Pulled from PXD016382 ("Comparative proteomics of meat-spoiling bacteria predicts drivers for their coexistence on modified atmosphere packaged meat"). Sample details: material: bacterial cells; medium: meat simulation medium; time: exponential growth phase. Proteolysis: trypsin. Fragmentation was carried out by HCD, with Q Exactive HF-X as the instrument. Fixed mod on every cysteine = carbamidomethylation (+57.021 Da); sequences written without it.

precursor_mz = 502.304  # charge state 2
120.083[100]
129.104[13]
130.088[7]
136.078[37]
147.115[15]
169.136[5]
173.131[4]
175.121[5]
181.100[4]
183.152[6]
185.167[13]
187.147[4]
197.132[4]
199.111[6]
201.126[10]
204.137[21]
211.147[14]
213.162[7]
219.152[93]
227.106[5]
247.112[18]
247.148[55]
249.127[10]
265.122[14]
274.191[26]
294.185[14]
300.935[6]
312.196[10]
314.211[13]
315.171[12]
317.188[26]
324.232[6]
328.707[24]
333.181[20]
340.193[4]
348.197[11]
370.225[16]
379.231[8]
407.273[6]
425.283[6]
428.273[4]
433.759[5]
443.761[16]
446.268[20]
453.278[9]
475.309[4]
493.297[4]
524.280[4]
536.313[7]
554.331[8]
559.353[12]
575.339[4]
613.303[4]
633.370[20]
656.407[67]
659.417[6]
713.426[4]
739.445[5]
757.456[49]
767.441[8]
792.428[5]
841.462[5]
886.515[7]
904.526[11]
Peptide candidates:
#1 VFTPLIEGK | 99%
Formula: C48H78N10O13; Theoretical neutral mass: 1002.5750 Da; Cleavages seen: 8 of 8; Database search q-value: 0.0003; Measured neutral mass: 1002.593 Da; Order taken from the database: none
Ion assignments:
147.115: y1
204.137: y2
333.181: y3
446.268: y4
559.353: y5
656.407: y6
328.707: y6^2+
757.456: y7
379.231: y7^2+
904.526: y8
247.148: b2
348.197: b3
129.104: y1-18
130.088: y1-17
315.171: y3-18
739.445: y7-18
370.225: y7-18^2+
886.515: y8-18
443.761: y8-18^2+
219.152: a2
493.297: p-18^2+
181.100: int. TP-18
183.152: int. PL-28
199.111: int. TP
211.147: int. PL
249.127: int. FT
294.185: int. TPL-18
312.196: int. TPL
324.232: int. PLI
425.283: int. TPLI
453.278: int. PLIE
120.083: immonium F